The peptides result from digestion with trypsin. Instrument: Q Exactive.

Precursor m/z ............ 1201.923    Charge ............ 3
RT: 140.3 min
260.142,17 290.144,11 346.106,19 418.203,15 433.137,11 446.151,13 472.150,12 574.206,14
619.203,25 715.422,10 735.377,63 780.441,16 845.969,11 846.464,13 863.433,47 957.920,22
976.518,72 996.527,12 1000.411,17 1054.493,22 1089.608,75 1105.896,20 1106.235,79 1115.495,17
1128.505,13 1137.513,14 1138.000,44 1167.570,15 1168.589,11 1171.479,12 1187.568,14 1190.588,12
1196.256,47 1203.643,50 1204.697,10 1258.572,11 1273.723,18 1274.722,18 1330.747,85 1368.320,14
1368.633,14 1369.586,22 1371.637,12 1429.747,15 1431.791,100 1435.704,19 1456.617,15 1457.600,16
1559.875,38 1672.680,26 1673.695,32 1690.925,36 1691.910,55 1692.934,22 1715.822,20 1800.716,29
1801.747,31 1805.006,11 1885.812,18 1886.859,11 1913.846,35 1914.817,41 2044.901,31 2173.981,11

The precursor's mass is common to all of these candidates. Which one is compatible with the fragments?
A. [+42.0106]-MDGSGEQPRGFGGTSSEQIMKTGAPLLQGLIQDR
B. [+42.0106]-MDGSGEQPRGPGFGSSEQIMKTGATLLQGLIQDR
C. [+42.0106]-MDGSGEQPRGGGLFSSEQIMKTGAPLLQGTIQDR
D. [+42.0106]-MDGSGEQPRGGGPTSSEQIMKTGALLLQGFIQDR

Choice D ([+42.0106]-MDGSGEQPRGGGPTSSEQIMKTGALLLQGFIQDR). For the b and y ions, the match counts are 7 for A, 7 for B, 8 for C and 24 for D.

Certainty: secure, 99%
What each peak is: 260.14 -> MK internal, 290.14 -> y2, 346.11 -> b3, 418.20 -> y3, 433.14 -> b4, 472.15 -> b5-H2O, 619.20 -> b6, 735.38 -> y6, 780.44 -> y14^2+, 845.97 -> y15^2+, 846.46 -> y15^2+ isotope, 863.43 -> y7, 976.52 -> y8, 1000.41 -> b9, 1089.61 -> y9, 1105.90 -> y32^3+, 1128.51 -> b22-H2O^2+, 1137.51 -> b22^2+, 1171.48 -> b12, 1196.26 -> precursor-NH3^3+, 1273.72 -> y11, 1274.72 -> y11 isotope, 1330.75 -> y12, 1369.59 -> b14, 1431.79 -> y13, 1456.62 -> b15, 1559.88 -> y14, 1672.68 -> b17, 1673.70 -> b17 isotope, 1690.93 -> y15, 1800.72 -> b18, 1913.85 -> b19